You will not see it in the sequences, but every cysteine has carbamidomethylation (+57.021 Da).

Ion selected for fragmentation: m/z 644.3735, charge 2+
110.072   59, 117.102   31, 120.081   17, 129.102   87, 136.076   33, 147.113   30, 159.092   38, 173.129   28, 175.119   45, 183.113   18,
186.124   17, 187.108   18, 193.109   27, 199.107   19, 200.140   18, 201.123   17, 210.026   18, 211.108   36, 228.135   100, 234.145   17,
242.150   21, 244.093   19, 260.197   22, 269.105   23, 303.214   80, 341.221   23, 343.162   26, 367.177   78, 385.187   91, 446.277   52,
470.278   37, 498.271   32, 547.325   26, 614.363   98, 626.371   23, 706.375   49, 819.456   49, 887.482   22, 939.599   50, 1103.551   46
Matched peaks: y1-H2O at 129.102, y1 at 147.113, a2 at 200.140, b2-NH3 at 211.108, b2 at 228.135, y2 at 234.145, b3 at 341.221, y7 at 706.375, y8 at 819.456
Best candidate: LNLQIAQSSVSK
Confidence: 90%
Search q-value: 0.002 | Measured neutral mass: 1286.732 Da

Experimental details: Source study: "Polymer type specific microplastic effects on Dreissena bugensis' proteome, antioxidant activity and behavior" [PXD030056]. Material from Dreissena rostriformis bugensis was analysed. Conditions of this sample: material: digestive gland. The digestion used trypsin. Spectrometer: Q Exactive HF-X.